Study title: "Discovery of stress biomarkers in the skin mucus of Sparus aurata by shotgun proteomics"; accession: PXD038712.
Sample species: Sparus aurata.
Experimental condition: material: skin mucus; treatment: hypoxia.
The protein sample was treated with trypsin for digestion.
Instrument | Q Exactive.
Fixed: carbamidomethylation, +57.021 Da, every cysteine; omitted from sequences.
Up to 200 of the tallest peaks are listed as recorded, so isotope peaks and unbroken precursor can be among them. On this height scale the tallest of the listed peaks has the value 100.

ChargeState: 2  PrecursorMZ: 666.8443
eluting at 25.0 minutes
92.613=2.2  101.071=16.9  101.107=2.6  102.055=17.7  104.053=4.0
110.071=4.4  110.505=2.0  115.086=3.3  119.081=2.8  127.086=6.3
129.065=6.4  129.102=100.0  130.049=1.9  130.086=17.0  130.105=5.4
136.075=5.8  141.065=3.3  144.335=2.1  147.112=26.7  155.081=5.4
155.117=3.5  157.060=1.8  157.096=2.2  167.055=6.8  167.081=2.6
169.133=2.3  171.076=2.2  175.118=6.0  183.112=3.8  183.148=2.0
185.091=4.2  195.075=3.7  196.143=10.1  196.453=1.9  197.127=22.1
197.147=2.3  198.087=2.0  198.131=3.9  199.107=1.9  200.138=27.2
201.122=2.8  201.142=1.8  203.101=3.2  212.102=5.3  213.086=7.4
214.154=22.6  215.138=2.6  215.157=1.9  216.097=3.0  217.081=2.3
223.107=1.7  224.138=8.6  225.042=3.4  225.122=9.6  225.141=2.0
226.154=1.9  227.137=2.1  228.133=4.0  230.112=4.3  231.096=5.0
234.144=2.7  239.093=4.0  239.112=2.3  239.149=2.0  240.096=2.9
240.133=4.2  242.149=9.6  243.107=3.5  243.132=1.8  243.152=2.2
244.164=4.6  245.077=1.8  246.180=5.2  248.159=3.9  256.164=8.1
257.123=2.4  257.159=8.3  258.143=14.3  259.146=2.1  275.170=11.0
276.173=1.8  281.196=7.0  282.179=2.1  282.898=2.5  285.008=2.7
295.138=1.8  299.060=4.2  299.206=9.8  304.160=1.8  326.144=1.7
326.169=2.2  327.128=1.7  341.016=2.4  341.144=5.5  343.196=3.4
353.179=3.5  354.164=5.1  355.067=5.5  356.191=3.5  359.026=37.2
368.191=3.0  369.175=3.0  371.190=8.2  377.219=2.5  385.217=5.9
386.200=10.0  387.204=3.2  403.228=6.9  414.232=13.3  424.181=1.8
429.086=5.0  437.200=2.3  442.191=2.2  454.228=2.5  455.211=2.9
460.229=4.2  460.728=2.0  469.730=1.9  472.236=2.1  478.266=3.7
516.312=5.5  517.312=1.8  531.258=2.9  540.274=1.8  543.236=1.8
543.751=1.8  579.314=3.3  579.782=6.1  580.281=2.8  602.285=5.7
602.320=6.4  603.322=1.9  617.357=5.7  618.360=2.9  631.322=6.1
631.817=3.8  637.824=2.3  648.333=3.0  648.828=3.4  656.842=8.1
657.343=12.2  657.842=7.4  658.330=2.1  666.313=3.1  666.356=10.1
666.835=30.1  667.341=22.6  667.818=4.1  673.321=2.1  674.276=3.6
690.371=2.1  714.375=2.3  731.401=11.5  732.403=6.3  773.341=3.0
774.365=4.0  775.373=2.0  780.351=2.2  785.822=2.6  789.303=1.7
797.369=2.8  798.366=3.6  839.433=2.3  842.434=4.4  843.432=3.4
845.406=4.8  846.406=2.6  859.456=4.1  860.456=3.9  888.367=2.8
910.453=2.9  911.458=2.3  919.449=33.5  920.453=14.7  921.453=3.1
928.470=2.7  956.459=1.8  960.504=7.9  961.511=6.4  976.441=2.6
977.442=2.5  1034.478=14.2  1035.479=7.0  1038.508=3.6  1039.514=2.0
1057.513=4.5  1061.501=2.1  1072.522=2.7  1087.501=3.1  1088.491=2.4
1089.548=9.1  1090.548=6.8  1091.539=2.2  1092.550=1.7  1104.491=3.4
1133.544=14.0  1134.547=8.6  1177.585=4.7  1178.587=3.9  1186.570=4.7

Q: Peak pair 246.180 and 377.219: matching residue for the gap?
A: The two peaks differ by 131.039; this matches methionine (M), residue mass 131.040.

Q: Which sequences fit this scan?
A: AKVDPNETTMVK
Chance of being right: 99%
Other possibilities: n/a

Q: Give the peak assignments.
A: 101.107 [imm K], 102.055 [imm E], 104.053 [imm M], 129.102 [y1-H2O], 130.086 [y1-NH3], 130.105 [y1-H2O isotope], 147.112 [y1], 183.112 [b2-NH3], 200.138 [b2], 201.142 [b2 isotope], 246.180 [y2], 281.196 [b3-H2O], 282.179 [b3-NH3], 299.206 [b3], 304.160 [b6-H2O²⁺], 327.128 [int DPN], 341.144 [int PNE], 343.196 [int KVD], 369.175 [b7-NH3²⁺], 377.219 [y3], 414.232 [b4], 442.191 [int PNET], 460.229 [y8²⁺], 460.728 [y8²⁺ isotope], 469.730 [b9-H2O²⁺], 478.266 [y4], 543.236 [int PNETT], 579.314 [y5], 631.322 [y11²⁺], 658.330 [parent-NH3²⁺], 674.276 [int PNETTM], 919.449 [y8], 920.453 [y8 isotope], 921.453 [y8 2nd isotope], 928.470 [a9], 956.459 [b9], 1034.478 [y9], 1035.479 [y9 isotope], 1087.501 [b10], 1133.544 [y10], 1134.547 [y10 isotope], 1186.570 [b11]
Further peaks fit a co-eluting peptide: INQMATAPDSQR (2+), giving 175.118 [y1], 228.133 [b2], 356.191 [b3], 602.285 [y5], 673.321 [y6], 774.365 [y7], 845.406 [y8], 976.441 [y9]